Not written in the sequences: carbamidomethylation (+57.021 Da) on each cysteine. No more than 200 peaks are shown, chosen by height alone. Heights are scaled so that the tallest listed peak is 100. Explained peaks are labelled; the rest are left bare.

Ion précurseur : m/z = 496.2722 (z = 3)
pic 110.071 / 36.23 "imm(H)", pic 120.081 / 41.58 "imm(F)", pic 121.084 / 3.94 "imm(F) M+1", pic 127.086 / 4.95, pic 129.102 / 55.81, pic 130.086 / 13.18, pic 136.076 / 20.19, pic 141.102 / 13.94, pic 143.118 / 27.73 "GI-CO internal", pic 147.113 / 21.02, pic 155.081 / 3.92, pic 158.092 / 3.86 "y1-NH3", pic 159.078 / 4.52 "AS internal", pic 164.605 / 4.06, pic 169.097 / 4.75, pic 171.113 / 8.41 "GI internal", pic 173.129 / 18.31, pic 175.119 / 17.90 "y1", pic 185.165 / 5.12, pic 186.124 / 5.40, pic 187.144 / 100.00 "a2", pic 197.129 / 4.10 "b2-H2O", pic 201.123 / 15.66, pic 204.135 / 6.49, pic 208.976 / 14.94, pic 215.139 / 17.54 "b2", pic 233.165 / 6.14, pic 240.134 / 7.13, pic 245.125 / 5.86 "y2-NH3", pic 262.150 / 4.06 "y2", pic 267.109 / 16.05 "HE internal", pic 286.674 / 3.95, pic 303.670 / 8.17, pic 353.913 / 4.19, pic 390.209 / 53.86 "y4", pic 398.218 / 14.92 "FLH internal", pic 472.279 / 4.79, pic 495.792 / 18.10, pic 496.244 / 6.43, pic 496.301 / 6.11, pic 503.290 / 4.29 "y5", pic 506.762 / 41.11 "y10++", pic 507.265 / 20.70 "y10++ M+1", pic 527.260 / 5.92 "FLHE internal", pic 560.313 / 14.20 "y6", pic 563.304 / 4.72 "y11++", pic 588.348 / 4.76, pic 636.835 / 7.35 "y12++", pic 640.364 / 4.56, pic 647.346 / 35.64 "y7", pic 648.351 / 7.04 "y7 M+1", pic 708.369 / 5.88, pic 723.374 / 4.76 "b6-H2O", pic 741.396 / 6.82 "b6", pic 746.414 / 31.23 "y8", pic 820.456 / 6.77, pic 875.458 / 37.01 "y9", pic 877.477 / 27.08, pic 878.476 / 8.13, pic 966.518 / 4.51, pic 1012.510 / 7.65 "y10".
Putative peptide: TLFLHEVSGIGASR
Probability correct: 99%
Modifications: none
Molecular formula: C66H107N19O20
Mass error: +0.5 ppm
Intensity explained: 64%
Cleavages seen: 11 of 13
Precursor neutral mass: 1485.795 Da

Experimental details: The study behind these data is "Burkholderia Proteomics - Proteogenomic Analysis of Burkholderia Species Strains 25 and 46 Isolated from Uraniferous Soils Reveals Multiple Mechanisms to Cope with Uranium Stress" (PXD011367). Taxonomy: Burkholderia sp. H5.7(2011). Proteolytic enzyme: trypsin. Mass spectrometer used: Q Exactive.